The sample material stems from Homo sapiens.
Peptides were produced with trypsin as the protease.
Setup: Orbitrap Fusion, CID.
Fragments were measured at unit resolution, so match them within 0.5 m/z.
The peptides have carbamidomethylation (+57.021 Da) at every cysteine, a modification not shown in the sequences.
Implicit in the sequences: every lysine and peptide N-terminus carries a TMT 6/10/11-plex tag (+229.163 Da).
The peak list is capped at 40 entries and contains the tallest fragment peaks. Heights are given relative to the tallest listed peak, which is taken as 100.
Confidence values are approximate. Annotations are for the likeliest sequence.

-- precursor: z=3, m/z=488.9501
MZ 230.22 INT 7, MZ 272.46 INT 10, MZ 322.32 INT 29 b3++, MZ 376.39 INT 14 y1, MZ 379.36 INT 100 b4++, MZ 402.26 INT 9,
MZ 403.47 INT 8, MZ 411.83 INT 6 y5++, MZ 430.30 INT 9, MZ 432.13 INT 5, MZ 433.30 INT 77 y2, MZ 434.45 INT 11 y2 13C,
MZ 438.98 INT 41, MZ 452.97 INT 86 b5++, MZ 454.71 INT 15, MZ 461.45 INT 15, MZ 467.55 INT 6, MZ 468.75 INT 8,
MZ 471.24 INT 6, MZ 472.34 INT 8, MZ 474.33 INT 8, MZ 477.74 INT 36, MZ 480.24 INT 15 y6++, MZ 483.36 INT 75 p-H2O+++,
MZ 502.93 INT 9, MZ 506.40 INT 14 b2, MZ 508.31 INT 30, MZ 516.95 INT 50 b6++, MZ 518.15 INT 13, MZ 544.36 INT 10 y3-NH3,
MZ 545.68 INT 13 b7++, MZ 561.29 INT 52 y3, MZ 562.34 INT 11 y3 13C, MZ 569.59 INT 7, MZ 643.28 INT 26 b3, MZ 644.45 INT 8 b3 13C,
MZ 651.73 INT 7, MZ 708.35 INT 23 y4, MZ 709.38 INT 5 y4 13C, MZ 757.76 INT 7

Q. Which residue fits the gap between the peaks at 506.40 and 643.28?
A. Delta = 136.88; match: histidine (H) (residue mass 137.06).

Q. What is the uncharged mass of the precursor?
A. First m/z − 1.00728, then × 3: 1463.828 Da.

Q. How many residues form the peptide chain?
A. Length: 8 residues.

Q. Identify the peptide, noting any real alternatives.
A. {"YLHNFQGK": "99%"}

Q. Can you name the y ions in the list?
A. y1, y2, y3, y4, y5 and y6.

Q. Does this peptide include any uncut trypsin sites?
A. There are none.